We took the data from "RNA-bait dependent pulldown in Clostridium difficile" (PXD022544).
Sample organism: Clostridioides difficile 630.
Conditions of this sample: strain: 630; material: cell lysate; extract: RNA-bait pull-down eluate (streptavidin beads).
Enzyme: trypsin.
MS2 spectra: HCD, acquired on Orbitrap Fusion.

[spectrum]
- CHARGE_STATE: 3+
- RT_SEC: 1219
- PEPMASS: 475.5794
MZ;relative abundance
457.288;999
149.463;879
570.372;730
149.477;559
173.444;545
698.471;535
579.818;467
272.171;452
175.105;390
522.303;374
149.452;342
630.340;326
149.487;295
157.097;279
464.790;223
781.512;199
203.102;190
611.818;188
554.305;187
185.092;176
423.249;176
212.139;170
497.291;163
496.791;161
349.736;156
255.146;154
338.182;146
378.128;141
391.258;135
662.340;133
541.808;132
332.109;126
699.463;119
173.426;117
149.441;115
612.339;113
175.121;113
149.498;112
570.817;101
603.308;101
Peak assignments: 175.12 y1, 272.17 y2, 457.29 y4, 570.37 y5, 698.47 y6, 349.74 y6^2, 423.25 y7^2, 496.79 y8^2, 554.31 y9^2, 611.82 y10^2, 662.34 y11^2, 203.10 b2, 255.15 y2-NH3, 391.26 y7-CH4SO^2, 464.79 y8-CH4SO^2, 522.30 y9-CH4SO^2, 579.82 y10-CH4SO^2, 603.31 y10-NH3^2, 630.34 y11-CH4SO^2, 185.09 b2-H2O, 175.11 a2, 332.11 internal TDD, 378.13 internal DDF, 497.29 y8^2 iso1
Top candidate: TTDDFM[Oxidation]KLGKPR
Confidence: 99%
Mods: oxidation on M6 | Precursor mass error: +2.4 ppm | Backbone bonds with an ion: 10 of 11 | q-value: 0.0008 | Protein match: Iron-sulfur protein (CD630_09980, Q18AK0) | Residues: 63-74 | Organism: Clostridioides difficile | Precursor neutral mass: 1423.716 Da | Order taken from the database: G9-K10